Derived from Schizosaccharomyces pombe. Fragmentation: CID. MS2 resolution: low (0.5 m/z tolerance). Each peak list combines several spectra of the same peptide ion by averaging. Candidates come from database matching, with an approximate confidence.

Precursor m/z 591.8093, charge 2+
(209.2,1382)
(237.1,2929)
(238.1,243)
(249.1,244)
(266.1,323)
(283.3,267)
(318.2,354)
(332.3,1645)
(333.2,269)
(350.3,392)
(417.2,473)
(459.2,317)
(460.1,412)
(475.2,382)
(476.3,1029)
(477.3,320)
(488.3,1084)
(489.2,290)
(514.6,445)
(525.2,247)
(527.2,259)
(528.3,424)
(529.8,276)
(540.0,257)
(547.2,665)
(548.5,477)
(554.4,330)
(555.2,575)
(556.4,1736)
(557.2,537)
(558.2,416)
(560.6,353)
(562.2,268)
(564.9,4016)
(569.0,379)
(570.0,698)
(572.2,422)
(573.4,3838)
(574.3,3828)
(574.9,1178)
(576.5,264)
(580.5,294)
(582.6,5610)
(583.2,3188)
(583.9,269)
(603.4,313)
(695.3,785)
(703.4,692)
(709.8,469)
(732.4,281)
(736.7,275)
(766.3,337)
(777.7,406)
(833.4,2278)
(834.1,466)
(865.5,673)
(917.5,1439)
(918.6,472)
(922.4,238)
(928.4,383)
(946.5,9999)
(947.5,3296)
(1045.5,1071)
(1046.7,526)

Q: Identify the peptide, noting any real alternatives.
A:
1. HVLTEDAVGNK (99%)

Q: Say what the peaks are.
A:
ion	m/z
a2	209.2
b2	237.1
y3	318.2
b3-H2O	332.3
b3	350.3
y4	417.2
y5	488.3
y5 isotope	489.2
b5-H2O	562.2
precursor-H2O 2+	582.6
y6	603.4
b6	695.3
y7	732.4
b7	766.3
y8	833.4
b8	865.5
b9	922.4
y9-H2O	928.4
y9	946.5
y9 isotope	947.5
y10	1045.5
y10 isotope	1046.7

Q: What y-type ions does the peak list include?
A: y3, y4, y5, y6, y7, y8, y9 and y10.